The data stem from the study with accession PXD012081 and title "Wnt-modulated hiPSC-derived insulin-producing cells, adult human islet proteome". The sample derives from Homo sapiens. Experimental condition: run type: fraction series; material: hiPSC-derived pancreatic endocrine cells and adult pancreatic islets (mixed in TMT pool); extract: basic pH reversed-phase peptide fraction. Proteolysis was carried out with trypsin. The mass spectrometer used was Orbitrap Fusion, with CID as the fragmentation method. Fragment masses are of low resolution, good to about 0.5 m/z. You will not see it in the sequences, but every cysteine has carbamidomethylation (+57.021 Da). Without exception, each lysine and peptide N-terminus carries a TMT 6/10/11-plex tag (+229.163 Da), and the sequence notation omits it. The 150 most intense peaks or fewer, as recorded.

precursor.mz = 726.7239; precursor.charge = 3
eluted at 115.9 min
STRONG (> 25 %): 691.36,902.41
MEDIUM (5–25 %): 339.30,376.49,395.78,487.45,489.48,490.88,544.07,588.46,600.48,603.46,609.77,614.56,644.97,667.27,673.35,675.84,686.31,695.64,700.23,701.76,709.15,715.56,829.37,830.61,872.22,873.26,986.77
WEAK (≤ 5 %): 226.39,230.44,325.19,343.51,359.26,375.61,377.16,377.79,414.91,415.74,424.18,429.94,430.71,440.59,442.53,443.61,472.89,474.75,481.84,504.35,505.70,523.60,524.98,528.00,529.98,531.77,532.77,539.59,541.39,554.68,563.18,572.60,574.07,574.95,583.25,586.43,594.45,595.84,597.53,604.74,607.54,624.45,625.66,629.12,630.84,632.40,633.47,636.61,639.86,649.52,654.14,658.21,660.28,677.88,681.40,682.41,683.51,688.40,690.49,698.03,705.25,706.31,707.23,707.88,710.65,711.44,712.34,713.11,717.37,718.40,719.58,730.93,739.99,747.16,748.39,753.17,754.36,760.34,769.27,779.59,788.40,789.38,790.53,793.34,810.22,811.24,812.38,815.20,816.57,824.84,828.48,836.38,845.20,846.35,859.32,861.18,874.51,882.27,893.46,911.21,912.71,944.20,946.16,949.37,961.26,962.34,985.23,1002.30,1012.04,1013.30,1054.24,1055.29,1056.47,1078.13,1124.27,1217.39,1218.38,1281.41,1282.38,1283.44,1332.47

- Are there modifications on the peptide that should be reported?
  Yes, report oxidation on M2.

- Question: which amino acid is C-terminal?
  Lysine (K)

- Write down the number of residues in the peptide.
  Peptide length = 14 residues.

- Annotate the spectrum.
  - 376.49: y(1) +K
- 489.48: y(2) +L
- 603.46: y(3) +N
- 718.40: y(4) +D
- 675.84: y(9)^2
- 829.37: b(5)
- 667.27: b(9)^2
- 730.93: b(10)^2 +Q
- 902.41: b(13)^2 +DNL
- 586.43: y(3)-NH3
- 600.48: b(8)-H2O^2
- 719.58: y(4) M+1

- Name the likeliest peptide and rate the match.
  LM[Oxidation]PELPQYDQDNLK (confidence 0.98)

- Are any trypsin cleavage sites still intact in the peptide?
  The peptide contains none.

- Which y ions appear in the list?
  y1, y2, y3, y4 and y9.